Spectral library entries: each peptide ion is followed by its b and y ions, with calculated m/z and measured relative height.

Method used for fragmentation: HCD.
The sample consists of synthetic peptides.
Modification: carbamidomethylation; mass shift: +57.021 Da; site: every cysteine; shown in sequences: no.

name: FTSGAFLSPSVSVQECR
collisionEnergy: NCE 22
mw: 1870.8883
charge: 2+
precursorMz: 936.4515
mz_values: [175.119,249.123,335.150,336.155,393.177,464.214,531.256,574.772,592.251,611.282,691.319,704.848,724.366,740.367,768.877,778.351,811.398,812.393,862.917,877.420,908.451,964.452,995.483,1061.504,1094.552,1148.536,1181.584,1261.620,1280.652,1408.689,1408.711,1479.726,1536.748,1537.753,1623.780]
intensity_values: [2,3,4,1,1,15,2,1,10,14,4,3,26,1,3,20,24,19,2,3,1,4,1,100,5,80,1,26,1,19,19,2,2,2,1]
annotation: ["y1","b2","y2","b3","b4","b5","y9²⁺","y10²⁺","y4","b6","y5","y12²⁺","b7","y13²⁺","y14²⁺","y6","b8","y15²⁺","y16²⁺","y7","b9","y8","b10","y9","b11","y10","b12","y11","b13","y12","b14","y13","y14","b15","y15"]

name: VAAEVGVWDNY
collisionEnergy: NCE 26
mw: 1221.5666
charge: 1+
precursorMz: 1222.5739
mz_values: [171.113,242.150,296.124,371.193,411.151,470.261,527.282,597.230,626.351,696.299,753.320,812.430,852.389,927.457,981.431,1041.500,1052.468,1123.505]
intensity_values: [1,3,9,28,6,18,100,38,85,8,21,35,23,19,7,13,8,1]
annotation: ["b2","b3","y2","b4","y3","b5","b6","y4","b7","y5","y6","b8","y7","b9","y8","b10","y9","y10"]

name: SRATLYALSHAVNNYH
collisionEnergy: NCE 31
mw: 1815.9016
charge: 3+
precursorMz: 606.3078
mz_values: [156.077,244.140,315.178,319.140,346.690,382.208,416.225,427.699,433.183,438.751,471.215,482.267,527.757,529.309,547.226,550.796,563.275,586.315,635.849,644.807,646.294,692.373,692.870,701.349,717.331,749.892,751.873,763.410,831.423,854.390,876.494,941.422,963.526,1054.506,1100.585,1171.622,1270.690]
intensity_values: [100,2,1,11,2,8,1,32,4,2,18,5,4,9,14,26,3,46,20,2,25,15,22,2,32,54,1,39,29,12,22,10,32,1,3,2,1]
annotation: ["y1","b2","b3","y2","b6²⁺","b7²⁺","b4","y7²⁺","y3","b8²⁺","y8²⁺","b9²⁺","y9²⁺","b5","y4","b10²⁺","y10²⁺","b11²⁺","b12²⁺","y11²⁺","y5","b6","b13²⁺","y12²⁺","y6","b14²⁺","y13²⁺","b7","b15²⁺","y7","b8","y8","b9","y9","b10","b11","b12"]

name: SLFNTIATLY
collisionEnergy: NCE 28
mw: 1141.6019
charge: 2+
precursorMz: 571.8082
mz_values: [182.081,201.123,295.165,348.192,396.213,467.250,563.282,676.366,747.404,848.451,961.535]
intensity_values: [100,19,35,3,4,8,10,11,6,11,4]
annotation: ["y1","b2","y2","b3","y3","y4","b5","b6","b7","b8","b9"]

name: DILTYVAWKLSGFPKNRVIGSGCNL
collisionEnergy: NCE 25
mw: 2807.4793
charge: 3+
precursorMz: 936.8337
mz_values: [132.102,229.118,342.202,443.250,607.250,657.851,705.382,776.419,860.477,924.001,1017.041,1052.560,1101.625,1102.094,1183.625,1234.149,1290.709]
intensity_values: [8,100,71,24,21,24,20,15,31,21,51,84,29,88,58,82,29]
annotation: ["y1","b2","b3","b4","y6","y12²⁺","b6","b7","b15²⁺","y17²⁺","y18²⁺","y19²⁺","b19²⁺","y20²⁺","y21²⁺","y22²⁺","b11"]

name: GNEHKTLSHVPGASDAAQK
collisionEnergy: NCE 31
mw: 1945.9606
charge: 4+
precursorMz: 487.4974
mz_values: [147.113,172.072,275.171,310.156,335.502,346.208,417.246,419.883,422.712,434.220,438.173,443.562,502.749,532.273,552.283,558.273,566.268,600.810,619.305,629.320,664.839,690.342,747.363,765.868,801.387,844.416,1004.491,1103.559]
intensity_values: [29,11,11,4,4,28,46,7,95,8,8,4,100,28,83,4,6,3,30,28,23,15,41,10,6,33,5,10]
annotation: ["y1","b2","y2","y6²⁺","b9³⁺","y3","y4","b12³⁺","y9²⁺","b8²⁺","b4","b13³⁺","b9²⁺","y5","b10²⁺","b17³⁺","b5","b11²⁺","y6","b12²⁺","b13²⁺","y7","y8","b15²⁺","b16²⁺","y9","b9","b10"]

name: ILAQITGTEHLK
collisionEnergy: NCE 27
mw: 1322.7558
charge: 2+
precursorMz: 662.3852
mz_values: [147.113,227.175,260.197,298.213,397.256,426.271,449.753,513.783,526.298,539.355,549.301,605.843,627.346,640.403,684.367,785.415,898.499,1026.558,1064.573,1097.595,1177.658,1210.679]
intensity_values: [8,63,5,17,7,35,3,10,5,13,53,23,6,3,32,100,58,24,5,69,3,2]
annotation: ["y1","b2","y2","b3","y3","b4","y8²⁺","y9²⁺","y4","b5","y10²⁺","y11²⁺","y5","b6","y6","y7","y8","y9","b10","y10","b11","y11"]

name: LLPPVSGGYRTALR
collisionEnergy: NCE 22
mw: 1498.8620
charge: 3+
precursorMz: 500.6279
mz_values: [175.119,227.175,324.228,447.251,490.767,540.301,588.828,637.354,693.896]
intensity_values: [1,13,1,1,1,1,15,100,1]
annotation: ["y1","b2","b3","y8²⁺","y9²⁺","y10²⁺","y11²⁺","y12²⁺","y13²⁺"]

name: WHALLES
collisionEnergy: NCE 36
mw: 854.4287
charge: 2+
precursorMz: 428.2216
mz_values: [106.050,235.092,324.146,395.183,508.267,621.351,750.393]
intensity_values: [78,2,91,100,33,8,1]
annotation: ["y1","y2","b2","b3","b4","b5","b6"]

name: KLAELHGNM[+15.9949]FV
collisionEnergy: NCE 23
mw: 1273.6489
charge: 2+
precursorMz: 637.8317
mz_values: [118.086,242.186,265.155,313.223,412.190,432.240,442.266,505.758,526.233,555.350,573.784,579.292,583.254,692.409,720.313,749.430,833.397,863.473,962.440,1010.509,1033.477,1146.561]
intensity_values: [3,7,10,3,5,4,8,49,3,15,2,100,11,32,21,3,12,7,9,11,31,20]
annotation: ["y1","b2","y2","b3","y3","b8²⁺","b4","b9²⁺","y4","b5","y10²⁺","b10²⁺","y5","b6","y6","b7","y7","b8","y8","b9","y9","y10"]

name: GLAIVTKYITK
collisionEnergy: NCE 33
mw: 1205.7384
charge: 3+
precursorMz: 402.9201
mz_values: [147.113,171.113,242.150,248.160,326.705,361.245,377.229,426.763,483.305,518.824,524.308,652.403,753.451,852.519,965.603]
intensity_values: [32,49,13,42,4,27,14,31,12,11,52,35,100,86,2]
annotation: ["y1","b2","b3","y2","y5²⁺","y3","y6²⁺","y7²⁺","y8²⁺","y9²⁺","y4","y5","y6","y7","y8"]